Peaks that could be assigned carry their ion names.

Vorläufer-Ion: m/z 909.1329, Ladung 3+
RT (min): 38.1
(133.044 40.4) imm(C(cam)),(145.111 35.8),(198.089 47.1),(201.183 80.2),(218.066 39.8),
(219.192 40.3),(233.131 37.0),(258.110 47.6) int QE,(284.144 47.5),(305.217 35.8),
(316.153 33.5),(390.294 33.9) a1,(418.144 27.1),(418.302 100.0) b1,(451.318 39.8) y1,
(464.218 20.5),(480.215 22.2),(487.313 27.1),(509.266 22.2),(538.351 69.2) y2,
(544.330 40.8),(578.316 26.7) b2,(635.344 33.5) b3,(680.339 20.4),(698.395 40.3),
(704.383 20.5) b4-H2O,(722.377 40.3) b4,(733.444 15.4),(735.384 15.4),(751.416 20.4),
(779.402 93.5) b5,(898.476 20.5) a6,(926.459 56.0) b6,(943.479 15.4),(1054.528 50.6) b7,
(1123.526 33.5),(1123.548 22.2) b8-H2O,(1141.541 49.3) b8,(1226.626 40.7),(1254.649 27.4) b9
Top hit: (+304.21)-LC(+57.02)GSGFQSIVSGC(+57.02)QEIC(+57.02)SK(+304.21)
Confidence: 0.99
PTMs: an iTRAQ 8-plex tag on the N-terminus, carbamidomethylation on C2, carbamidomethylation on C13, carbamidomethylation on C17 and an iTRAQ 8-plex tag on K19
Chemical formula: C100[13C]14H189N31[15N]2O37S3
Explained intensity: 50%
Backbone bonds with an ion: 11 of 18
Measured neutral mass: 2724.377 Da
Stretches of unproven order: V10-C17

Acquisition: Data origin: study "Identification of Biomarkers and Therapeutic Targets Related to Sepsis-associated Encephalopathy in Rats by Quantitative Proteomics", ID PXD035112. The origin of the sample is Rattus norvegicus. Conditions of this sample: strain: Sprague-Dawley; material: whole brain tissue; time: 24 h after surgery; mixed groups: cecal ligation and puncture sepsis and sham surgery. For digestion, trypsin was used. For these measurements the instrument was TripleTOF 5600.